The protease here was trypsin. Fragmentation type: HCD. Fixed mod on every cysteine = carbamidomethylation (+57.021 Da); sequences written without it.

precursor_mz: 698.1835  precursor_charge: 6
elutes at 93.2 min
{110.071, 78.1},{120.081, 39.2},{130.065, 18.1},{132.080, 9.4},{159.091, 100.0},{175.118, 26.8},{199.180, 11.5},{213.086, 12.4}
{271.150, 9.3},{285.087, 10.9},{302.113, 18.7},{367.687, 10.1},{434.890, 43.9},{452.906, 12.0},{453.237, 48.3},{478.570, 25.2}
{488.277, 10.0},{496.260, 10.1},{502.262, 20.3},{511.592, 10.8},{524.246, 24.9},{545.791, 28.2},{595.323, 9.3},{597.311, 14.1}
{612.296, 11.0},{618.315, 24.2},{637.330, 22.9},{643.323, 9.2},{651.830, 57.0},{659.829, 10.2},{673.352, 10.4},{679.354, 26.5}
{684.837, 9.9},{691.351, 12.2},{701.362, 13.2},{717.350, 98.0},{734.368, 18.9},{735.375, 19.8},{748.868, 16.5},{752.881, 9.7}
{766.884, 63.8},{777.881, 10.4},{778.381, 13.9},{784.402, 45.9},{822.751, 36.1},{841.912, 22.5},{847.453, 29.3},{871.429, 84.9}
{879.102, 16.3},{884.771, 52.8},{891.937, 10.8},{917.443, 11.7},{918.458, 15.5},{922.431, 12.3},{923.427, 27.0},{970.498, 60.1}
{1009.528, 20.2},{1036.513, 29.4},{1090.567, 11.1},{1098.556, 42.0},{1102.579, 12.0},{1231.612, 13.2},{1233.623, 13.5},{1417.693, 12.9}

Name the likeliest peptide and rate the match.
RNPQTHLKDPDMVWDFWSLRPESLHQVSFLFSDR, probability 99%

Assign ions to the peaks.
Imm-W	159.09
b12^2	717.35
y7	871.43
Imm-H	110.07
b13^2	766.88
y8	970.50
b11^2	651.83
y21^3	884.77
y6	784.40
b11^3	434.89
y9	1098.56
Imm-F	120.08
y20^3	822.75
b7	847.45
b9^2	545.79
y1	175.12
b12^3	478.57
y4	524.25
y10^2	618.32
y5	637.33
y17^2	1009.53
y18^3	735.38
b6	734.37
int(WD)	302.11
b5	597.31
y20^2	1233.62
int(DP)	213.09
b15^2	917.44
b9	1090.57
b13^3	511.59
y17^3	673.35
b6^2	367.69
b4	496.26
b8^2	488.28
b2	271.15
b11-NH3^2	643.32

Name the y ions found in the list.
y1, y4, y5, y6, y7, y8, y9, y10, y17, y18, y20 and y21.

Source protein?
Catalase (CAT, P04040), residues 170 to 203; the same sequence is also encoded elsewhere (other genes: 1).